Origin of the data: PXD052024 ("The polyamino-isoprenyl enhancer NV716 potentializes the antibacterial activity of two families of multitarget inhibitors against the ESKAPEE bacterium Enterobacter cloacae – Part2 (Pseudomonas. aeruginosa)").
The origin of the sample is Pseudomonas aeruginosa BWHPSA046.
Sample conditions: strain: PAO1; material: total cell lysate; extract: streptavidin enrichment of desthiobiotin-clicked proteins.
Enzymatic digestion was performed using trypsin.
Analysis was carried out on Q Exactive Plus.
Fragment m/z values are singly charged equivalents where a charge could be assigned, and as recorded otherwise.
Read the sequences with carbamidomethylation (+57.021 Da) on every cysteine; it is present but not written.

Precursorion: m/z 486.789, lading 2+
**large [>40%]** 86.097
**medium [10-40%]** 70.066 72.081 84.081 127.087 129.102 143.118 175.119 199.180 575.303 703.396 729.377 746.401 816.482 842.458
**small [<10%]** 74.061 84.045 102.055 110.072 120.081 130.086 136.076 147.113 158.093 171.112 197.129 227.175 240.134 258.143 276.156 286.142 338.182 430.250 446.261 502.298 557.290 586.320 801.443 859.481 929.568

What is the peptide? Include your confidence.
ILK[Carbamyl]EGIEK (probable, 90%)

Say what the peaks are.
84.05 → immonium E-H2O
84.08 → immonium K-NH3
86.10 → immonium L/I
102.06 → immonium E
129.10 → y1-H2O
130.09 → y1-NH3
143.12 → int. GI-CO
147.11 → y1
171.11 → int. GI
199.18 → a2
227.18 → b2
258.14 → y2-H2O
276.16 → y2
430.25 → y7²⁺
446.26 → y4
557.29 → y5-H2O
575.30 → y5
729.38 → y6-NH3
746.40 → y6
842.46 → y7-NH3
859.48 → y7

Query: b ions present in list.
b2.

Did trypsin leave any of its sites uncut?
Missed sites: 0.

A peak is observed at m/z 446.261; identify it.
Peak m/z 446.261 -> y4: the last 4 residues (GIEK), charge 1+.

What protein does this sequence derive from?
Enolase (eno, Q9HXZ5), residues 325 to 332.